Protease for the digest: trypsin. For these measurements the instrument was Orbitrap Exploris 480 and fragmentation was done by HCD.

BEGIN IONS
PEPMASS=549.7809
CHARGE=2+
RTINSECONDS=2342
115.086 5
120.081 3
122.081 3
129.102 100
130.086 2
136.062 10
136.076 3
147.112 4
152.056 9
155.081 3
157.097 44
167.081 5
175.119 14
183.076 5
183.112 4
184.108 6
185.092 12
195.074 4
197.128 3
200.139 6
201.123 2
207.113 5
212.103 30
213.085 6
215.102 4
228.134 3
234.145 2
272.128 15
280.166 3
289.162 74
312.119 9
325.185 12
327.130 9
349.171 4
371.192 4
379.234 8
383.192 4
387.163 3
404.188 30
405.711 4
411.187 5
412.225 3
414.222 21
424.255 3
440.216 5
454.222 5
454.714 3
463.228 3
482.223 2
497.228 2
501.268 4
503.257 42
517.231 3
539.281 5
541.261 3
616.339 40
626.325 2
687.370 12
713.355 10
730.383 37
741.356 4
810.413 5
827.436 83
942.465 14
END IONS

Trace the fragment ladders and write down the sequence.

Precursor m/z 549.7809 at 2+ works out to 1097.547 Da neutral mass.

Series: y; read from: C-terminus; start: water plus a proton (19.018):
y1 175.119: +156.101 = R
y2 289.162: +114.043 = N
y3 404.188: +115.026 = D
y4 503.257: +99.069 = V
y5 616.339: +113.082 = L/I
y6 730.383: +114.044 = N
y7 827.436: +97.053 = P
y8 942.465: +115.029 = D
Going from the last y ion to the whole peptide (MH+): 156.09 = a gap, perhaps R, or G + V

These steps get as far as [156.09 Da]DPNLVDNR, leaving the gaps open. Each L may be isoleucine.

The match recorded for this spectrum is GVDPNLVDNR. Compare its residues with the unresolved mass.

156.09: GV, 156.090 by calculation
Its calculated mass is 1097.547 Da, and the precursor gives 1097.547.

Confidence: 0.99
Matched peaks: a(2) 129.102; b(2) 157.097; y(1) 175.119; int. PN-CO 184.108; int. DP-CO 185.092; int. NL-CO 200.139; int. PN 212.103; int. DP 213.085; int. VD 215.102; int. NL 228.134; y(2) 289.162; int. PNL 325.185; int. DPN 327.130; y(3)-NH3 387.163; y(3) 404.188; y(7)-NH3(2+) 405.711; y(7)(2+) 414.222; int. PNLV 424.255; int. DPNL 440.216; y(4) 503.257; int. PNLVD 539.281; precursor-NH3(2+) 541.261; y(5) 616.339; y(6)-NH3 713.355; y(6) 730.383; y(7) 827.436; y(8) 942.465